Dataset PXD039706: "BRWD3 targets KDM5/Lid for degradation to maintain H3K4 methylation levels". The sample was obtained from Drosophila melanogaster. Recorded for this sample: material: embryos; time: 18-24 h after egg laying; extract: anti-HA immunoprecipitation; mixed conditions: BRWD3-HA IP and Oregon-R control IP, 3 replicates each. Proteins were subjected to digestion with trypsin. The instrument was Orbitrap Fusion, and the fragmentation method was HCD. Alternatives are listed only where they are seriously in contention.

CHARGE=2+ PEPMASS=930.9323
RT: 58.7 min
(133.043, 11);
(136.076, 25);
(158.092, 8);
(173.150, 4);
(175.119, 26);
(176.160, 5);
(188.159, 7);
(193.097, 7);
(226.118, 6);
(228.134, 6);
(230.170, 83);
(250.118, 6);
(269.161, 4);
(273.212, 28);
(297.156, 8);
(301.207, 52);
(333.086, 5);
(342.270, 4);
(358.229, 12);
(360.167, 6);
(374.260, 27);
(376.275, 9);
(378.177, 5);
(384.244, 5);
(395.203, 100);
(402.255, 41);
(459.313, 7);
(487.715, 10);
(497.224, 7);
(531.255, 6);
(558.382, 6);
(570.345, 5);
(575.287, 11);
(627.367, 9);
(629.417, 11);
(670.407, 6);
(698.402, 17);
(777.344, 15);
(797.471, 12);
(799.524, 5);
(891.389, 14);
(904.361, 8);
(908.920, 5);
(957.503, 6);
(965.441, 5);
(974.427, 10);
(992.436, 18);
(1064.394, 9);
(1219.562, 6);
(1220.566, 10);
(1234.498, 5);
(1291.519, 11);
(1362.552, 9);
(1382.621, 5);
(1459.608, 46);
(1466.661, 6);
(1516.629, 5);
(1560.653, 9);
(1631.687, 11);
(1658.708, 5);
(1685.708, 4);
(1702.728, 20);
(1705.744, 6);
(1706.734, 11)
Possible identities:
  (tmt)-ATPAGAVC(cam)SC(cam)FDGYR (99%)
Mods: a TMT 6/10/11-plex tag on the N-terminus, carbamidomethylation on C8 and carbamidomethylation on C10; Calculated mass: 1859.8497 Da
Fragment assignments: 175.119 [y1], 395.203 [y3], 904.361 [y7], 1064.394 [y8], 1234.498 [y10], 1291.519 [y11], 1362.552 [y12], 1459.608 [y13], 1560.653 [y14], 301.207 [b1], 402.255 [b2], 570.345 [b4], 627.367 [b5], 698.402 [b6], 797.471 [b7], 957.503 [b8], 1466.661 [b12], 158.092 [y1-NH3], 378.177 [y3-NH3], 384.244 [b2-H2O], 273.212 [a1], 374.260 [a2], 670.407 [a6], 226.118 [int. PAG], 228.134 [int. GAV], 297.156 [int. PAGA], 133.043 [immonium C(cam)], 136.076 [immonium Y], 230.170 [cleaved tag]